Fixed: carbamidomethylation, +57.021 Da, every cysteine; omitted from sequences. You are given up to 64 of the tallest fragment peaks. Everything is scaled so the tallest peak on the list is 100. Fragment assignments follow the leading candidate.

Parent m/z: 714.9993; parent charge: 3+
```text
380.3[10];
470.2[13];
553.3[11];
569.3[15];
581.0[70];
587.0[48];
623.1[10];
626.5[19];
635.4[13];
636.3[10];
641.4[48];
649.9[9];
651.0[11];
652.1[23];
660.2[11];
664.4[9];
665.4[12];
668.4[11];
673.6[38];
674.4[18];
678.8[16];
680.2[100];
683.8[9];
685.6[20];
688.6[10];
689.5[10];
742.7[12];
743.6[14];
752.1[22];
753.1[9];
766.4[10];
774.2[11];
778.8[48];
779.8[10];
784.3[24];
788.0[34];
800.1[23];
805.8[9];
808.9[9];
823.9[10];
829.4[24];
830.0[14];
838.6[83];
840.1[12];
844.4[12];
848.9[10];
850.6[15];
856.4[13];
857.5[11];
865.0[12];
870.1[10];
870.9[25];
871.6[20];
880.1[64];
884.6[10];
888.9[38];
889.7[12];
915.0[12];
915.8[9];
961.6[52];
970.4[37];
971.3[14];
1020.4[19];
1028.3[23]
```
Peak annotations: [(641.4, "y6"), (652.1, "b12++"), (752.1, "b14++ +IS"), (888.9, "b17++ +ATT"), (970.4, "b18++ +Y")]
Peptide candidates: {"DIHINWTGHGGNISATTYDA": "high"}
Calculated monoisotopic mass: 2141.9766 Da
Backbone bonds with an ion: 4 of 19
Source protein: 6-phosphogluconate dehydrogenase, decarboxylating (SPBC660.16, P78812)
Residues the ladder does not order: D1-N12, I13-S14, A15-T17, D19-A20

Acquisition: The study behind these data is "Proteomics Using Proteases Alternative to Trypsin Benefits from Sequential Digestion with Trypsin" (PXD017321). Derived from Schizosaccharomyces pombe OY26. The sample: strain: oy26; material: whole cell lysate; extract: in-gel digest with AspN. Protein cleavage by Asp-N. Which instrument and fragmentation? LTQ Orbitrap Elite and CID. MS2 resolution: low (0.5 m/z tolerance).